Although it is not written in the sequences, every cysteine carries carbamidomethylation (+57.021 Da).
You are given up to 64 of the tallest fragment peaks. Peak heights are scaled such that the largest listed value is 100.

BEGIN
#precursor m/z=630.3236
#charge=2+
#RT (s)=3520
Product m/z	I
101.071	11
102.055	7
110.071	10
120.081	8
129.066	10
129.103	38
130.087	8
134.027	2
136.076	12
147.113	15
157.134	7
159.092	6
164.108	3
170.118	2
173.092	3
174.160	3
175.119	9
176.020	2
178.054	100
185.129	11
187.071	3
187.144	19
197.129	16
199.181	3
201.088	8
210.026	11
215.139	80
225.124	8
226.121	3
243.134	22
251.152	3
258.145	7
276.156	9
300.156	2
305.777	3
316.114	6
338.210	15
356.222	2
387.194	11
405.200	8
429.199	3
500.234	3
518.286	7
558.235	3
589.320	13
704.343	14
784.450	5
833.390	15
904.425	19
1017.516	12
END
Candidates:
1) EILAEDALEEK [almost certain]
Monoisotopic mass: 1258.6293 Da; Intensity explained: 59%; Cleavages seen: 9 of 10; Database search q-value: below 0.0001; Protein: Eukaryotic translation initiation factor 4E,putative (BN1205_100160, B6K9H1); Taxon: Toxoplasma gondii; Precursor neutral mass: 1258.633 Da
Marked peaks: a1 (102.055), y1-H2O (129.103), y1-NH3 (130.087), y1 (147.113), internal LA-CO (157.134), internal AE-CO (173.092), internal LA (185.129), internal DA (187.071), internal AE (201.088), a2 (215.139), b2-H2O (225.124), b2 (243.134), y2-H2O (258.145), y2 (276.156), internal DAL (300.156), internal AED (316.114), b3-H2O (338.210), b3 (356.222), y3-H2O (387.194), y3 (405.200), internal LAED (429.199), y4 (518.286), y5 (589.320), y6 (704.343), y7 (833.390), y8 (904.425), y9 (1017.516)

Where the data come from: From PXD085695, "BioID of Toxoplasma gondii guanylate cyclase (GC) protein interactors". Sample organism: Toxoplasma gondii RH. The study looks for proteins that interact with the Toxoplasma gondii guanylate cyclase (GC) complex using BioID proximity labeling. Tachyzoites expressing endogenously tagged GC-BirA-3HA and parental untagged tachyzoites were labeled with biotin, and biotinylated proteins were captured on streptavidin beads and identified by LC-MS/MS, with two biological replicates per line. Tachyzoites grown in HFF with 160 µM biotin for 18 h, lysed in RIPA; streptavidin magnetic bead capture, stringent washes, on-bead trypsin digestion; nanoLC-MS/MS on CSH C18 (2 h gradient), Q Exactive HF. Sample conditions: strain: RH; material: tachyzoites (purified from human foreskin fibroblasts); treatment: biotin 160 µM; time: 18 h; medium: D10 medium on human foreskin fibroblasts; extract: streptavidin pull-down of biotinylated proteins, on-bead trypsin digest. The proteins had been digested by trypsin.